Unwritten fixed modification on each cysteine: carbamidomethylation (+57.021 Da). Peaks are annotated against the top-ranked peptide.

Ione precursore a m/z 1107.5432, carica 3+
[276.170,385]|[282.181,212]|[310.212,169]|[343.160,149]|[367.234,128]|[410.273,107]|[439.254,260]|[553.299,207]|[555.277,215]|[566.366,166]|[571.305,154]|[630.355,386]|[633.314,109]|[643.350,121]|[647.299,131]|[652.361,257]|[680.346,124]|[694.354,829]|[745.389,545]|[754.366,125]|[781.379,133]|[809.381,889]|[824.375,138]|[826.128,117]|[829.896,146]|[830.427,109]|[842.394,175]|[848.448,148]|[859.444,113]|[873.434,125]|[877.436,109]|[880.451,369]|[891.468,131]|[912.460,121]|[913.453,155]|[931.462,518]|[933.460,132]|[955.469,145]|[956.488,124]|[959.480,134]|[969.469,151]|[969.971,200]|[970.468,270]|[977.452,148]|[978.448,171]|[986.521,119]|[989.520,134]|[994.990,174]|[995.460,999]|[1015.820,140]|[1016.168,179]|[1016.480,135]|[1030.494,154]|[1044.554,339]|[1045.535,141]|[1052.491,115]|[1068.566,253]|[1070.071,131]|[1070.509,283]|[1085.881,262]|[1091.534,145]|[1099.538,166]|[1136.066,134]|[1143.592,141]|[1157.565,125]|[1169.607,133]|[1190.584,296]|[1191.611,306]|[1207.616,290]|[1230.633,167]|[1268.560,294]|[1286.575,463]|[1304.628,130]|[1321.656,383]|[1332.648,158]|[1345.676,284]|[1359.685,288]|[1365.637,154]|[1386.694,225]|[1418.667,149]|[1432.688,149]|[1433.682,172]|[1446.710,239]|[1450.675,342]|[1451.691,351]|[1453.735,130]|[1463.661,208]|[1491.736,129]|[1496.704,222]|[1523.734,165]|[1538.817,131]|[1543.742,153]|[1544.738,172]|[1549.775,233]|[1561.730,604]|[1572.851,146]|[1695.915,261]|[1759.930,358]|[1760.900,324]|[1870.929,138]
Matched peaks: 276.170 -> b2; 282.181 -> int. PLA; 310.212 -> int. PLV; 343.160 -> int. VEN; 410.273 -> int. KPLA; 439.254 -> int. EPLV; 553.299 -> int. PLVEN; 555.277 -> int. PLAGTD; 630.355 -> y6-64; 652.361 -> int. PLVENV; 694.354 -> y6; 781.379 -> b15^2; 809.381 -> y7; 829.896 -> b16^2; 830.427 -> b8; 877.436 -> b17-18^2; 880.451 -> y15^2; 931.462 -> y8-64; 959.480 -> b9; 977.452 -> y8-18; 978.448 -> y8-17; 995.460 -> y8; 1015.820 -> y28^3; 1091.534 -> y9-17; 1099.538 -> b11-18; 1190.584 -> y10-17; 1207.616 -> y10; 1230.633 -> b12; 1304.628 -> y11-17; 1321.656 -> y11; 1345.676 -> b13; 1386.694 -> y12-64; 1432.688 -> b14; 1433.682 -> y12-17; 1450.675 -> y12; 1451.691 -> y12+i; 1523.734 -> b28^2; 1543.742 -> b15-18; 1544.738 -> b15-18+i; 1549.775 -> y13; 1561.730 -> b15; 1759.930 -> y15; 1870.929 -> b18
Assignment: FKPLAGTDEASLDSEPLVENVLWN[+0.9840]GNM[+15.9949]TKK, 85%
Mods: deamidation on N24 and oxidation on M27 | Error: -6.2 ppm | Backbone bonds with an ion: 16 of 29 | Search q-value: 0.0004 | Source protein: Coilin (COIL, Q8RWK8) | Location: 340-369 | Species: Arabidopsis thaliana | Observed mass: 3319.608 Da | Residues whose order the peaks leave open: F1-K2, P3-D8, A10-L12, V21-L22, G25-T28

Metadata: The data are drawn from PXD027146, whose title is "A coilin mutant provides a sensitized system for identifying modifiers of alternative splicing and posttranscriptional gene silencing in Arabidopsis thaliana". This sample is of Arabidopsis thaliana origin. Sample details: strain: Col-0; material: seedlings; time: 2 weeks old. The protein sample was treated with trypsin for digestion. The instrument was Q Exactive, and the fragmentation method was HCD.